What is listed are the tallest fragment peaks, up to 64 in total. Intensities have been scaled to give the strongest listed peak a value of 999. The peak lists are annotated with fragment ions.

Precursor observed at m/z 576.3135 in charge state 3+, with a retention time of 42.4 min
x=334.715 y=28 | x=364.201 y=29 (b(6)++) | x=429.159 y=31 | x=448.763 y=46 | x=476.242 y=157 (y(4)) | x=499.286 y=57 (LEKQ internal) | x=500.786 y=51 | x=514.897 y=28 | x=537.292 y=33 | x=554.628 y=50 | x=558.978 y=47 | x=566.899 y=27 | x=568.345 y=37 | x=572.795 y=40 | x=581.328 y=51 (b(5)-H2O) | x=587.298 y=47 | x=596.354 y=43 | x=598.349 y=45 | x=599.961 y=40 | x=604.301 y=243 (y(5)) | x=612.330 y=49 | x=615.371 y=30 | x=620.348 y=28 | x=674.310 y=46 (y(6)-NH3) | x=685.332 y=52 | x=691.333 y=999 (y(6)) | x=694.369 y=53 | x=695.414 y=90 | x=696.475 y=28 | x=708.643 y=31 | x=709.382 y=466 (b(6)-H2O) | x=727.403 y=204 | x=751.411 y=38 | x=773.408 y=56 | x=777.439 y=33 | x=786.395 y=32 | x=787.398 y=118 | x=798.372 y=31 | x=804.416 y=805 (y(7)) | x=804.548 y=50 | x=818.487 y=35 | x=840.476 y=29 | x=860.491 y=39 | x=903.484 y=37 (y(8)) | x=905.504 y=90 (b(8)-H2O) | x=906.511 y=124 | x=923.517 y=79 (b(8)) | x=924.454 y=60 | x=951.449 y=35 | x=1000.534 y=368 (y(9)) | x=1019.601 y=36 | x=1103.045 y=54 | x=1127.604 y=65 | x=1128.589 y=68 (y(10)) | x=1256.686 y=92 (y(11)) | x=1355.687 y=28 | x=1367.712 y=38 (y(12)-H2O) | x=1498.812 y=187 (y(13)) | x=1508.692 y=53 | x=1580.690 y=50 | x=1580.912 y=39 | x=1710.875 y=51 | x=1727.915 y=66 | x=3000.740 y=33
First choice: EVLEKQPVLSQTEAR
How sure: high
PTMs: none; Mass error: -4.3 ppm; Bonds covered: 9 of 14; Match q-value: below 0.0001; Protein match: Proteasome subunit beta type-4 (PSMB4, P28070); Taxon: Homo sapiens; Measured neutral mass: 1725.919 Da; Residues whose order the peaks leave open: E1-V2, L3-E4, T12-R15

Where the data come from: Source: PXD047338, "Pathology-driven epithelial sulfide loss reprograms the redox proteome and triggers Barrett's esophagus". The analysed material came from Homo sapiens. Sample conditions: material: esophageal biopsy. Proteins were proteolysed with trypsin. The mass spectrometer used for acquisition was timsTOF Pro 2.